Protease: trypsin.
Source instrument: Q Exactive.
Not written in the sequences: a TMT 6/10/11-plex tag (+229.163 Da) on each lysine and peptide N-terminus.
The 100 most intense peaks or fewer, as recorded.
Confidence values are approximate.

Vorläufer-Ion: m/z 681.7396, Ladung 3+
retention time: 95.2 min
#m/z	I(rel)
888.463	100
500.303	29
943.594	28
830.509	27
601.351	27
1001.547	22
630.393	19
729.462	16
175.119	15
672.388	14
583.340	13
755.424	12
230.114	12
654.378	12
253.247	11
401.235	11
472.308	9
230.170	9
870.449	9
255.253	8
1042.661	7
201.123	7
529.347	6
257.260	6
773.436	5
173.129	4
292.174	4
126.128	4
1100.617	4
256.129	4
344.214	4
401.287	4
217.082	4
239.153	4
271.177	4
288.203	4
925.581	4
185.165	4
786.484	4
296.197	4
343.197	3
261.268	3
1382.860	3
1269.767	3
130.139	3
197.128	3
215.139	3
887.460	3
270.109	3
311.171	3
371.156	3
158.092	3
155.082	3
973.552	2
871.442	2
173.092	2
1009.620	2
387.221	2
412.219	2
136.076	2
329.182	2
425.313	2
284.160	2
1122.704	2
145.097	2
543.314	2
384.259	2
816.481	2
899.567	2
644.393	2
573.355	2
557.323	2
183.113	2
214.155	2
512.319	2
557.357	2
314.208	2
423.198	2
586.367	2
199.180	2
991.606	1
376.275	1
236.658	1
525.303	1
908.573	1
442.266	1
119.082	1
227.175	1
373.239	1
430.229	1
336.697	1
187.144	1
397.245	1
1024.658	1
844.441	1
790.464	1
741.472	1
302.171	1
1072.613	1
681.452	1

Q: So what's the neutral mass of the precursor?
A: Subtract 1.00728 from the m/z and multiply the result by 3: 2042.197 Da.

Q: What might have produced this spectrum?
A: NGVTATDLVLTVTQILR - almost certain, 99%

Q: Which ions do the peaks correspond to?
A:
reporter: 126.128
reporter: 130.139
int(TA-CO): 145.097
int(TA-H2O): 155.082
y1-NH3+: 158.092
int(TA): 173.092
int(VT-CO): 173.129
y1+: 175.119
int(VT-H2O): 183.113
int(LT-CO): 187.144
int(LT-H2O): 197.128
int(IL-CO): 199.180
int(VT): 201.123
int(LT): 215.139
int(TD): 217.082
int(IL): 227.175
int(TQ): 230.114
cleaved tag: 230.170
y2-NH3+: 271.177
int(TVT-H2O): 284.160
y2+: 288.203
int(VLT-H2O): 296.197
int(TVT): 302.171
int(VTQ-H2O): 311.171
int(VLT): 314.208
int(VTQ): 329.182
int(TQI): 343.197
b1+: 344.214
a2+: 373.239
y3-NH3+: 384.259
b2+: 401.235
y3+: 401.287
int(TVTQ): 430.229
int(VTQI): 442.266
b3+: 500.303
y4-NH3+: 512.319
y4+: 529.347
a4+: 573.355
b4-H2O+: 583.340
b4+: 601.351
y5+: 630.393
a5+: 644.393
b5-H2O+: 654.378
b5+: 672.388
y6+: 729.462
b6-H2O+: 755.424
b6+: 773.436
y7+: 830.509
b7-H2O+: 870.449
b7+: 888.463
y8-H2O+: 925.581
y8+: 943.594
a8+: 973.552
b8+: 1001.547
y9-H2O+: 1024.658
y9+: 1042.661
b9+: 1100.617